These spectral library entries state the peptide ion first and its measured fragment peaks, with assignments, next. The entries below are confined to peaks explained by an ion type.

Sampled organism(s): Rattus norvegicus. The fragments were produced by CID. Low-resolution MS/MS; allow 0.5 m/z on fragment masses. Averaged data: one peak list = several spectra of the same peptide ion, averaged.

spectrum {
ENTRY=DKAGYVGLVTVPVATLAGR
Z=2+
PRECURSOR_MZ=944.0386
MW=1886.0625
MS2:
	535.20,0.080 b5
	536.30,0.018 b5 isotope
	588.30,0.051 y6
	606.40,0.026 a6
	616.40,0.063 b6-18
	634.30,0.241 b6
	635.30,0.054 b6 isotope
	673.40,0.021 b7-18
	687.40,0.016 y7
	691.40,0.047 b7
	692.40,0.014 b7 isotope
	766.50,0.020 y8-18
	776.40,0.026 a8
	784.50,1.000 y8
	785.50,0.259 y8 isotope
	804.40,0.234 b8
	805.40,0.058 b8 isotope
	875.50,0.024 a9
	883.50,0.291 y9
	884.60,0.098 y9 isotope
	886.70,0.353 y18^2+
	903.40,0.407 b9
	904.50,0.137 b9 isotope
	934.90,0.029 parent-18^2+
	984.60,0.828 y10
	985.60,0.270 y10 isotope
	1004.50,0.117 b10
	1005.50,0.041 b10 isotope
	1083.60,0.552 y11
	1084.70,0.221 y11 isotope
	1103.50,0.344 b11
	1104.50,0.125 b11 isotope
	1196.70,0.142 y12
	1197.70,0.060 y12 isotope
	1253.70,0.748 y13
	1254.80,0.324 y13 isotope
	1352.80,0.277 y14
	1353.80,0.127 y14 isotope
	1515.90,0.031 y15
	1572.90,0.062 y16
	1573.90,0.037 y16 isotope
	1644.00,0.031 y17
	1645.00,0.020 y17 isotope
}
ID confidence: 0.99

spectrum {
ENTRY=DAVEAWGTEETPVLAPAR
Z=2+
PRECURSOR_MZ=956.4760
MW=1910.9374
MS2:
	343.30,0.480 y3
	414.20,0.503 y4
	458.20,0.105 a5
	527.40,0.245 y5
	608.30,0.276 y6-18
	609.40,0.100 y6-18 isotope
	626.40,0.122 y6
	672.30,0.214 b6
	723.50,0.916 y7
	724.50,0.283 y7 isotope
	729.20,0.096 b7
	749.50,0.105 y14^2+
	806.50,0.294 y8-18
	824.50,0.571 y8
	825.50,0.191 y8 isotope
	830.30,0.126 b8
	941.30,0.183 b9-18
	1065.50,0.097 y10-17
	1082.60,0.234 y10
	1083.60,0.108 y10 isotope
	1088.40,0.265 b10
	1089.30,0.104 b10 isotope
	1171.50,0.272 b11-18
	1172.40,0.101 b11-18 isotope
	1183.50,0.150 y11
	1189.30,0.668 b11
	1190.40,0.237 b11 isotope
	1240.60,0.531 y12
	1241.60,0.240 y12 isotope
	1286.60,1.000 b12
	1287.60,0.564 b12 isotope
	1385.40,0.164 b13
	1426.60,0.187 y13
	1497.80,0.173 y14
	1551.60,0.229 b15-18
	1552.60,0.194 b15-18 isotope
	1569.60,0.778 b15
	1570.50,0.529 b15 isotope
}
ID confidence: 0.99

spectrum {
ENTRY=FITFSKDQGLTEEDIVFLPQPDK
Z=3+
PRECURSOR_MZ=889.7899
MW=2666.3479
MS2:
	359.20,0.214 y3
	584.30,0.778 y5
	585.40,0.114 y5 isotope
	679.40,0.049 y6-18
	697.40,0.510 y6
	698.50,0.098 y6 isotope
	724.30,0.050 b6
	806.50,0.109 b14^2+
	844.40,0.583 y7
	845.40,0.183 y7 isotope
	862.90,0.376 b15^2+
	912.70,0.196 b16^2+
	943.50,0.274 y8
	944.60,0.097 y8 isotope
	977.20,0.254 b17-18^2+
	986.20,0.569 b17^2+
	1033.70,0.424 b18-18^2+
	1042.70,1.000 b18^2+
	1137.60,0.070 b10
	1146.20,0.115 b20-18^2+
	1155.20,0.803 b20^2+
	1261.10,0.096 b22^2+ or y22^2+
}
ID confidence: 0.99

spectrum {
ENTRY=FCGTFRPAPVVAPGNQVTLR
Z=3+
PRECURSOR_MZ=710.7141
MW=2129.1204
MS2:
	389.40,0.031 y3
	442.90,0.589 y8^2+
	478.40,0.165 y9^2+
	488.30,0.043 y4
	588.40,0.218 b11^2+
	615.00,0.123 b12-18^2+
	624.00,1.000 b12^2+
	692.20,0.146 b14-18^2+ or b14-17^2+
	730.50,0.034 y6
	787.50,0.064 y7
	788.50,0.029 y7 isotope
	884.50,0.856 y8
	885.40,0.238 y8 isotope
	955.60,0.093 y9
	956.60,0.064 y9 isotope
	1076.60,0.036 b10
	1175.60,0.066 b11
	1176.50,0.030 b11 isotope
	1246.50,0.217 b12
	1247.60,0.120 b12 isotope
}
ID confidence: 0.99